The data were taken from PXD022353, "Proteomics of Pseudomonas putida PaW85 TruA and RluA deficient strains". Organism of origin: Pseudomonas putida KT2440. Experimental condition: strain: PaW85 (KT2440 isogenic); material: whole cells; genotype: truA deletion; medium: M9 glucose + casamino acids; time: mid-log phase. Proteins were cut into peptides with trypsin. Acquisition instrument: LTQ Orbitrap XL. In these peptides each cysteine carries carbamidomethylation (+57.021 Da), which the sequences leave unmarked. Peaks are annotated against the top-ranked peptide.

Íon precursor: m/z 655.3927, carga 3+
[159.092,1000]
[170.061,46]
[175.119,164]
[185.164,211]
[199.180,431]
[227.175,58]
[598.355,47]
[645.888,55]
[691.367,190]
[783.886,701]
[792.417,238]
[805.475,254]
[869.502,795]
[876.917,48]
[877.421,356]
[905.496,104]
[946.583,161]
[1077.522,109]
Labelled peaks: 175.119 y1; 199.180 a2; 227.175 b2; 691.367 y7; 792.417 y8; 805.475 y15^2; 869.502 y17^2; 905.496 y9; 946.583 b9
Candidate sequences:
#1 LLGAPRPQLILTGSTSALR | fairly confident, 90%
Calculated mass: 1963.1578 Da
Mass error: -0.8 ppm
Cleavages seen: 7 of 18
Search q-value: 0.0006
Species: Pseudomonas putida
Stretches of unproven order: G3-A4, P5-L9, G13-L18